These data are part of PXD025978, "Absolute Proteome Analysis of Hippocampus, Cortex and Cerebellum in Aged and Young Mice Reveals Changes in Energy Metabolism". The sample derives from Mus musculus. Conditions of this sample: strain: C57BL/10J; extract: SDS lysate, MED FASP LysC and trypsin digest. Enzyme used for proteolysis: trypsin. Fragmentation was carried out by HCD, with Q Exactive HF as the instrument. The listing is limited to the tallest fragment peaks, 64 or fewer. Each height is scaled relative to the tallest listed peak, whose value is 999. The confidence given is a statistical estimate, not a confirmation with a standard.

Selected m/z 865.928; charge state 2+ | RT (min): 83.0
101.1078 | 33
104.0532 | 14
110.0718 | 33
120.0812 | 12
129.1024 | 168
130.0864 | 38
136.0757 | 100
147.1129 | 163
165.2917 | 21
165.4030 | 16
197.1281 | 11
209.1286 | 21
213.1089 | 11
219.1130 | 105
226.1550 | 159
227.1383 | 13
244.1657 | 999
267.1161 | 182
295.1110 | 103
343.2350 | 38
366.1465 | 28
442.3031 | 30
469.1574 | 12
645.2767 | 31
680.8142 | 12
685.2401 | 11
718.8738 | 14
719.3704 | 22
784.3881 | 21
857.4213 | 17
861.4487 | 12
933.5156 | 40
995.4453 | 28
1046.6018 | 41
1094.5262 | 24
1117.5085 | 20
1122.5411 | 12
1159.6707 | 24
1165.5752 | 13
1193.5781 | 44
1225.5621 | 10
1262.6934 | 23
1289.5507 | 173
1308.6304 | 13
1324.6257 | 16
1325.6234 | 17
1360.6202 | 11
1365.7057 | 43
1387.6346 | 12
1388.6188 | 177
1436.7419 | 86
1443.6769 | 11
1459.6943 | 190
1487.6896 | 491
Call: YMACCLLYRGDVVPK [very strong]
PTMs: none
Molecular formula: C77H123N19O20S3
Theoretical neutral mass: 1729.8354 Da
Intensity explained: 88%
Measured neutral mass: 1729.841 Da
Order not fixed by the main ion series: C5-L6, Y8-R9, G10-D11
Peak identities:
101.1078 | 33 "imm. K"
104.0532 | 14 "imm. M"
110.0718 | 33 "n/a"
120.0812 | 12 "n/a"
129.1024 | 168 "y1-H2O"
130.0864 | 38 "y1-NH3"
136.0757 | 100 "imm. Y"
147.1129 | 163 "y1"
165.2917 | 21 "n/a"
165.4030 | 16 "n/a"
197.1281 | 11 "internal VP"
209.1286 | 21 "n/a"
213.1089 | 11 "n/a"
219.1130 | 105 "n/a"
226.1550 | 159 "y2-H2O"
227.1383 | 13 "y2-NH3"
244.1657 | 999 "y2"
267.1161 | 182 "a2"
295.1110 | 103 "b2"
343.2350 | 38 "y3"
366.1465 | 28 "b3"
442.3031 | 30 "y4"
469.1574 | 12 "b4"
645.2767 | 31 "b11++"
680.8142 | 12 "n/a"
685.2401 | 11 "n/a"
718.8738 | 14 "y13++"
719.3704 | 22 "y13++ isotope"
784.3881 | 21 "y14++"
857.4213 | 17 "precursor-NH3++"
861.4487 | 12 "n/a"
933.5156 | 40 "y8"
995.4453 | 28 "n/a"
1046.6018 | 41 "y9"
1094.5262 | 24 "n/a"
1117.5085 | 20 "b9"
1122.5411 | 12 "n/a"
1159.6707 | 24 "n/a"
1165.5752 | 13 "n/a"
1193.5781 | 44 "n/a"
1225.5621 | 10 "n/a"
1262.6934 | 23 "y11"
1289.5507 | 173 "b11"
1308.6304 | 13 "n/a"
1324.6257 | 16 "n/a"
1325.6234 | 17 "n/a"
1360.6202 | 11 "a12"
1365.7057 | 43 "y12"
1387.6346 | 12 "n/a"
1388.6188 | 177 "b12"
1436.7419 | 86 "y13"
1443.6769 | 11 "n/a"
1459.6943 | 190 "a13"
1487.6896 | 491 "b13"